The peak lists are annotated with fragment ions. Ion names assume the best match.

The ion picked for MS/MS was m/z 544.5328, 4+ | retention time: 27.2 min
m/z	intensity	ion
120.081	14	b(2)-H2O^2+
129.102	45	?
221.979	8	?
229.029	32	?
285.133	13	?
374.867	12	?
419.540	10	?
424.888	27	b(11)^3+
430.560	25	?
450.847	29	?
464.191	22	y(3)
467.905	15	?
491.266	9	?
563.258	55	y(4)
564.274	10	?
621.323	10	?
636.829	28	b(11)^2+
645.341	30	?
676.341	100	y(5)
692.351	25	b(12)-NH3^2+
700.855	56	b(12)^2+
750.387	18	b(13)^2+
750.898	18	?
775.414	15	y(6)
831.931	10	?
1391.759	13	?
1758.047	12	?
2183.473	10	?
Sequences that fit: {"KQTGEKGRIC(cam)NQVLVC(cam)ER": "90%"}
Mods: carbamidomethylation on C10 and carbamidomethylation on C16 | Monoisotopic mass: 2174.1048 Da | Error: -1.3 ppm | Explained intensity: 54% | Bond coverage: 5 of 17 | From protein: Succinate--CoA ligase [ADP-forming] subunit beta, mitochondrial (SUCLA2, Q9P2R7) | Position in protein: 143-160 | Species: Homo sapiens | Stretches of unproven order: K1-N11, C16-R18

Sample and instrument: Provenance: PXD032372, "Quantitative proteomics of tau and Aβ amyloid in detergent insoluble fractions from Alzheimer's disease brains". Material from Homo sapiens was analysed. Experimental condition: material: frontal cortex; clinical group: Alzheimer's disease. The digestion used Lys-N. Fragmentation by HCD; spectra measured on Orbitrap Eclipse.